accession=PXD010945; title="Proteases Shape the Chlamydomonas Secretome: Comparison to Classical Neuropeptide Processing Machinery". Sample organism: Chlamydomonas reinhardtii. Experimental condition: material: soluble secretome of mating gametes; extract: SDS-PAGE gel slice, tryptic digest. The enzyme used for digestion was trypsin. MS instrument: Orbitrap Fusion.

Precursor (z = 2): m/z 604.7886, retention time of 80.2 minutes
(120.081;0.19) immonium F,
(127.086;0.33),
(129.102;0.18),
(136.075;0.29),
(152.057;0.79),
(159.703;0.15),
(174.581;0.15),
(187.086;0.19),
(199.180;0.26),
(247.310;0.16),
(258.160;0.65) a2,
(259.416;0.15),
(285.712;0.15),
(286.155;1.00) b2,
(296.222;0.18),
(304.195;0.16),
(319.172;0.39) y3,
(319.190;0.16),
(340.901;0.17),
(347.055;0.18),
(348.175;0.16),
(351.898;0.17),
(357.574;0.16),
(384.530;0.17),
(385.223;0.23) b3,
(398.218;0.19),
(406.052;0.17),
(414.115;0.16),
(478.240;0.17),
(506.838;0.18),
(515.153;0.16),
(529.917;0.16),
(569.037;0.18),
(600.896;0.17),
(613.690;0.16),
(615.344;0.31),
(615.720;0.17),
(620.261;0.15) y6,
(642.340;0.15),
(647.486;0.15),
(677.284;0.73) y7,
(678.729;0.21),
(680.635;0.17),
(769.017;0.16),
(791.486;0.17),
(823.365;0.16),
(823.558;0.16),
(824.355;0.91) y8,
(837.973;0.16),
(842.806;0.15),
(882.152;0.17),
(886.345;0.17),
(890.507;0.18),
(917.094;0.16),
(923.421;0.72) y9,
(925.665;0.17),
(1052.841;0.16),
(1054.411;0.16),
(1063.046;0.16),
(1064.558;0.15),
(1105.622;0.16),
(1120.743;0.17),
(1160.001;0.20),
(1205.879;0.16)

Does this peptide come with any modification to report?
No, none to report.

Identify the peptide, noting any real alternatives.
VWVFGGEDGSR
P(correct): 99%

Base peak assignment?
The m/z 286.155 peak is b2, meaning the first 2 residues (VW), charge 1+.

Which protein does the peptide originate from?
ACB domain-containing protein (CHLRE_02g074650v5, A0A2K3E021), residues 281 to 291.

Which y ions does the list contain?
y3, y6, y7, y8 and y9.

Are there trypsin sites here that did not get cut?
The peptide contains none.